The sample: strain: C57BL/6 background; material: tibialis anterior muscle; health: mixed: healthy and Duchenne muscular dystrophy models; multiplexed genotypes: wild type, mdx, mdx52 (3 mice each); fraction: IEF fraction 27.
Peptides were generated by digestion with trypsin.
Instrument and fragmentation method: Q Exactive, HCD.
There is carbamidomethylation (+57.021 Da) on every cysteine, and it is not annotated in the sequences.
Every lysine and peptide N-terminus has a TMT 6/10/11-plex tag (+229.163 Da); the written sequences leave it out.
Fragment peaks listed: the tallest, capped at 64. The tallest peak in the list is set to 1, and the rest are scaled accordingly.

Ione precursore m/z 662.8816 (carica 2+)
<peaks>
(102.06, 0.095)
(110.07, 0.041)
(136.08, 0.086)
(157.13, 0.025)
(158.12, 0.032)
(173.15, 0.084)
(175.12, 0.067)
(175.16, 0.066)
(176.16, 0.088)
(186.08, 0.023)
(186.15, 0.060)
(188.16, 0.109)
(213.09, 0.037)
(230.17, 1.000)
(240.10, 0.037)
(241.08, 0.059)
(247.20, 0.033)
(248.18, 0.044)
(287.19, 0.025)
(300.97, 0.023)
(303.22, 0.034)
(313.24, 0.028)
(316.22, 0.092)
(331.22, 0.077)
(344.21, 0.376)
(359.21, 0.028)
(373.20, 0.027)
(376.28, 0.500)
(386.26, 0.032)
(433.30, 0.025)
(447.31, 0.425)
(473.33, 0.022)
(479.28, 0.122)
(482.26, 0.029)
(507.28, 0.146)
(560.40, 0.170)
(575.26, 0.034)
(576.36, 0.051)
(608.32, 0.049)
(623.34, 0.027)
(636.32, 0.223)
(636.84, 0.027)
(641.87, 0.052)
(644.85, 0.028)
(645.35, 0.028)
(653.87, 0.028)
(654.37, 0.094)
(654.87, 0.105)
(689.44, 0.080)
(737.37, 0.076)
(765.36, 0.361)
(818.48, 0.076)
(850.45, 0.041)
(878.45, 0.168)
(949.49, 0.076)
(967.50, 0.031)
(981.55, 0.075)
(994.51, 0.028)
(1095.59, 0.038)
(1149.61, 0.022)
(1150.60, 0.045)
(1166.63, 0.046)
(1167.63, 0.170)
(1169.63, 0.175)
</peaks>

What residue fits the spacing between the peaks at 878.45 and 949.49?
The distance between the peaks is 71.04, which fits the residue mass of alanine (A), 71.04.

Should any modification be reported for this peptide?
No modifications to list.

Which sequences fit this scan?
NYEEIAK - firm

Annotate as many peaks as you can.
m/z 230.17: tag ion
m/z 376.28: y1
m/z 447.31: y2
m/z 344.21: b1
m/z 765.36: b4
m/z 636.32: b3
m/z 560.40: y3
m/z 878.45: b5
m/z 507.28: b2
m/z 479.28: a2
m/z 654.87: prec-NH3(2+) isotope
m/z 102.06: immonium E
m/z 654.37: prec-NH3(2+)
m/z 316.22: a1
m/z 136.08: immonium Y
m/z 689.44: y4
m/z 737.37: a4
m/z 818.48: y5
m/z 949.49: b6
m/z 981.55: y6
m/z 608.32: a3
m/z 850.45: a5
m/z 653.87: prec-H2O(2+)

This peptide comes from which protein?
Transmembrane emp24 domain-containing protein 10 (Tmed10, Q9D1D4), residues 134 to 140.

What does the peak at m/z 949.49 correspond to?
m/z 949.49 is labelled b6, which refers to the first 6 residues (NYEEIA), charge 1+.

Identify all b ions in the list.
b1, b2, b3, b4, b5 and b6.